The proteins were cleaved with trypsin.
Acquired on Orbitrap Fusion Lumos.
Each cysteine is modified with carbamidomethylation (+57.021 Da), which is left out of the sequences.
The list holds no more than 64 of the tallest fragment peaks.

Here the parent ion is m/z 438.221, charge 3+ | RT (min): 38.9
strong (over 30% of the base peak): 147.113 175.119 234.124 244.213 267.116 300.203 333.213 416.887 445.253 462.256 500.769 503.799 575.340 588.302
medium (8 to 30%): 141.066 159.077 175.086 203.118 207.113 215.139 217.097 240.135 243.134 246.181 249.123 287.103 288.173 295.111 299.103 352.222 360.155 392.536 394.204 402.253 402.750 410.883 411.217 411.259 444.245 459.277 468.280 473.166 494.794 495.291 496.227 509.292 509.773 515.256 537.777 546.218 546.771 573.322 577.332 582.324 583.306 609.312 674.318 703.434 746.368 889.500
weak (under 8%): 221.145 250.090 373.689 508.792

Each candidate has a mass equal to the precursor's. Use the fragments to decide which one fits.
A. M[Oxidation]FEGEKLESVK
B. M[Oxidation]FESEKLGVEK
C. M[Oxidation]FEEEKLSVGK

Answer A: M[Oxidation]FEGEKLESVK. Ion types: b and y; matched: 13 for A, 6 for B and 6 for C.

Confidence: high
Peak identities: 147.11 -> y1+ +K; 246.18 -> y2+ +V; 333.21 -> y3+ +S; 462.26 -> y4+ +E; 575.34 -> y5+ +L; 288.17 -> y5++; 703.43 -> y6+ +K; 352.22 -> y6++; 889.50 -> y8+ +GE; 445.25 -> y8++; 509.77 -> y9++ +E; 583.31 -> y10++ +F; 295.11 -> b2+ +M[Oxidation]F; 444.25 -> y4-H2O+; 500.77 -> y9-H2O++; 360.16 -> b3-CH4SO+; 546.22 -> b5-CH4SO+; 674.32 -> b6-CH4SO+; 267.12 -> a2+; 416.89 -> prec-CH4SO+++